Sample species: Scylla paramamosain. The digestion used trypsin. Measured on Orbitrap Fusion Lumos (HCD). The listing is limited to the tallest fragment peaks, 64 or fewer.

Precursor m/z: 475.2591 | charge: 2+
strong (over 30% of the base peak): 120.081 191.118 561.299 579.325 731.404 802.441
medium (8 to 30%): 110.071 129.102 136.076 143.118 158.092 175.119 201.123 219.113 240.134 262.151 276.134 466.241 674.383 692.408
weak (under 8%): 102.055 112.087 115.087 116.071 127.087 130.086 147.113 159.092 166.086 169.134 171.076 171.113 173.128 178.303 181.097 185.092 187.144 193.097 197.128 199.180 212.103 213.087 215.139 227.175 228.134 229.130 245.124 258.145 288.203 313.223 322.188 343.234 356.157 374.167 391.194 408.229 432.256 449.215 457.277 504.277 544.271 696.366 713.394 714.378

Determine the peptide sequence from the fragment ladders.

From precursor m/z 475.2591 and charge 2+, the neutral mass comes to 948.504 Da.

Reading from the C-terminal end, the y series starts at water plus a proton (19.018):
y1 175.119: +156.101 = R
y2 262.151: +87.032 = S
y3 391.194: +129.043 = E
y4 504.277: +113.083 = L/I
y5 561.299: +57.022 = G
y6 674.383: +113.084 = L/I
y7 731.404: +57.021 = G
y8 802.441: +71.037 = A
Beyond the last y ion, up to the whole peptide (MH+): 147.07 = F

Stepping through the b ions from the N-terminus, beginning from a proton (1.007):
b2 219.113: +218.106 = a gap that fits A + F (order open)
b3 276.134: +57.021 = G

The sequence assigned to this spectrum is FAGLGLESR, and its computed mass is 948.503 Da. The ladders do not distinguish L from I.

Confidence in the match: 99%
Fragment matches: 120.081 = imm F | 731.404 = y(7) | 561.299 = y(5) | 191.118 = a(2) | 802.441 = y(8) | 175.119 = y(1) | 219.113 = b(2) | 262.151 = y(2) | 276.134 = b(3) | 143.118 = int. GL-CO | 674.383 = y(6) | 158.092 = y(1)-NH3 | 171.113 = int. GL | 228.134 = int. GLG | 245.124 = y(2)-NH3 | 391.194 = y(3) | 504.277 = y(4) | 714.378 = y(7)-NH3 | 544.271 = y(5)-NH3 | 112.087 = imm R-NH3 | 374.167 = y(3)-NH3 | 713.394 = y(7)-H2O | 102.055 = imm E